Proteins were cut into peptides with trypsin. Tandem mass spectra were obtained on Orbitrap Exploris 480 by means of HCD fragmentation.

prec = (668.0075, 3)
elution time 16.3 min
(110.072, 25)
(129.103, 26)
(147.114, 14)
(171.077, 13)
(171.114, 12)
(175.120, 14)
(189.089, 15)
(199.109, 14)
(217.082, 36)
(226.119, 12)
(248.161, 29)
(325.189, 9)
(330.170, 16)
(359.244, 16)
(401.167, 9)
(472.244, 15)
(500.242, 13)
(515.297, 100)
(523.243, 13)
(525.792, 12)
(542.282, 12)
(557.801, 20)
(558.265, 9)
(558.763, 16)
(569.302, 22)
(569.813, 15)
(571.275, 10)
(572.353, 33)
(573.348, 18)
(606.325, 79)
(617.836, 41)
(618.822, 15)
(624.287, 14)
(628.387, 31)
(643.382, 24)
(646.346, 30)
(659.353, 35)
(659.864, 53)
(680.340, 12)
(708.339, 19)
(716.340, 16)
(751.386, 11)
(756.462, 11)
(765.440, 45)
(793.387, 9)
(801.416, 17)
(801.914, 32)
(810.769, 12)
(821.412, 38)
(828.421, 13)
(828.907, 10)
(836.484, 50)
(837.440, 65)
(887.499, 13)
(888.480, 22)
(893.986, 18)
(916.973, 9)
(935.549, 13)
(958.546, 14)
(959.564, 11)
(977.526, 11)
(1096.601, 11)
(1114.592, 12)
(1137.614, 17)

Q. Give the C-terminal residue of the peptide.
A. Lysine, K.

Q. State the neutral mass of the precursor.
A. 2001.001 Da = 3 × (m/z − 1.00728).

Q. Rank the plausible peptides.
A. {"TDIATMHHHAMIAPGAVTK": "99%"}

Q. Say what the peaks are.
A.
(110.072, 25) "imm. H"
(129.103, 26) "y(1)-H2O"
(147.114, 14) "y(1)"
(171.077, 13) "?"
(171.114, 12) "?"
(175.120, 14) "?"
(189.089, 15) "a(2)"
(199.109, 14) "?"
(217.082, 36) "b(2)"
(226.119, 12) "?"
(248.161, 29) "y(2)"
(325.189, 9) "?"
(330.170, 16) "b(3)"
(359.244, 16) "?"
(401.167, 9) "?"
(472.244, 15) "?"
(500.242, 13) "?"
(515.297, 100) "?"
(523.243, 13) "?"
(525.792, 12) "?"
(542.282, 12) "?"
(557.801, 20) "?"
(558.265, 9) "b(10)^2+"
(558.763, 16) "?"
(569.302, 22) "?"
(569.813, 15) "?"
(571.275, 10) "?"
(572.353, 33) "y(6)"
(573.348, 18) "?"
(606.325, 79) "?"
(617.836, 41) "?"
(618.822, 15) "?"
(624.287, 14) "?"
(628.387, 31) "?"
(643.382, 24) "y(7)"
(646.346, 30) "?"
(659.353, 35) "?"
(659.864, 53) "?"
(680.340, 12) "?"
(708.339, 19) "?"
(716.340, 16) "?"
(751.386, 11) "?"
(756.462, 11) "y(8)"
(765.440, 45) "?"
(793.387, 9) "?"
(801.416, 17) "y(15)^2+"
(801.914, 32) "y(15)^2+ isotope"
(810.769, 12) "?"
(821.412, 38) "?"
(828.421, 13) "y(16)-NH3^2+"
(828.907, 10) "?"
(836.484, 50) "?"
(837.440, 65) "?"
(887.499, 13) "y(9)"
(888.480, 22) "?"
(893.986, 18) "?"
(916.973, 9) "?"
(935.549, 13) "?"
(958.546, 14) "y(10)"
(959.564, 11) "?"
(977.526, 11) "?"
(1096.601, 11) "?"
(1114.592, 12) "?"
(1137.614, 17) "?"
Apparently also in the isolation window: TPSDVAHIPTAAR (2+, m/z 668.36): y(1) 175.120, b(2) 199.109, b(4) 401.167, b(5) 500.242, y(5) 515.297, b(6) 571.275, y(6) 628.387, b(7) 708.339, y(7) 765.440, y(8) 836.484, y(9) 935.549, y(11) 1137.614